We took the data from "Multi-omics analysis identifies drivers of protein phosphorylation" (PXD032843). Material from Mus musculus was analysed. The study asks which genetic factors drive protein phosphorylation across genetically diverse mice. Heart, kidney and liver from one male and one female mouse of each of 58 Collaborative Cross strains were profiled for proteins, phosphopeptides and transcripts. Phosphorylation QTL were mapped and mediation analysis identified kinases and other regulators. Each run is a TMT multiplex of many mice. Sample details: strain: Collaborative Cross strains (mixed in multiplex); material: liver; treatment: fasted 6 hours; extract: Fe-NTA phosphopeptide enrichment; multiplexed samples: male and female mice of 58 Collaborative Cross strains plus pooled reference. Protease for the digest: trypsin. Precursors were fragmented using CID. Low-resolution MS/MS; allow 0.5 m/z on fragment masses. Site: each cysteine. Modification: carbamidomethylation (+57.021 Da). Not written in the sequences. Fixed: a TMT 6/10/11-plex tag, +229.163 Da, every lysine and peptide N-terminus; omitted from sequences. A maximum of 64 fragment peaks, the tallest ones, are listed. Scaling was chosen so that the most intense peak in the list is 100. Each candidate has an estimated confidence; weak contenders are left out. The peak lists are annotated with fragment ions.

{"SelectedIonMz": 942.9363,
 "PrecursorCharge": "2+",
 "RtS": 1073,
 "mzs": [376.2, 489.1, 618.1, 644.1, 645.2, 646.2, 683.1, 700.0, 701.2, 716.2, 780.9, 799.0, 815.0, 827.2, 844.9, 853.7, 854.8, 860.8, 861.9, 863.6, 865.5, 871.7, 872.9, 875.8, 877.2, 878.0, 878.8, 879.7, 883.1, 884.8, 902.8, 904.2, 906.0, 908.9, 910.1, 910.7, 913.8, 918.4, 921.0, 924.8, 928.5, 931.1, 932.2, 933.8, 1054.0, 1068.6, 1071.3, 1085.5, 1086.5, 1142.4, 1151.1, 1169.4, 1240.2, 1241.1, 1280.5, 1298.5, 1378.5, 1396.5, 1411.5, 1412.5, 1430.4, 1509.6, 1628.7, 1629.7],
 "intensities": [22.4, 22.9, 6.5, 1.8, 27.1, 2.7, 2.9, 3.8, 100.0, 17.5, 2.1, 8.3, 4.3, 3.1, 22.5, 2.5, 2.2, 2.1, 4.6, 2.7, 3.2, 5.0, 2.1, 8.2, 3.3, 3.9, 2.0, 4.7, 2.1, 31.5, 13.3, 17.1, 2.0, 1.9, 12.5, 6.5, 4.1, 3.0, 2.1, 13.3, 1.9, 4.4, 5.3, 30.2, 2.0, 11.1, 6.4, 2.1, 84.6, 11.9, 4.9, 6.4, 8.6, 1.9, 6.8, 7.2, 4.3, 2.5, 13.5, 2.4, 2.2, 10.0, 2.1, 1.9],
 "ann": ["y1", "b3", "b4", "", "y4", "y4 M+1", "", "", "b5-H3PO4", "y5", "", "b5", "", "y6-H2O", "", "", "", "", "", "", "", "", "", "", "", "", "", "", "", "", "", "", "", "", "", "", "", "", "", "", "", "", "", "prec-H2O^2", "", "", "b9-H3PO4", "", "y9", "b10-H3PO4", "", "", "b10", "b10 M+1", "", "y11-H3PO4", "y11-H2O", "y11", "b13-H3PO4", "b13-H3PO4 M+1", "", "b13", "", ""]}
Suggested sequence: SGDET[+79.9663]PGSEAPGDK (99%)
Modified residues: phosphorylation on T5
Formula: C69[13C]8H124N17[15N]2O33P
Theoretical neutral mass: 1883.8556 Da
Mass error: +1.3 ppm
Bond coverage: 6 of 13
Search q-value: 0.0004
Observed mass: 1883.858 Da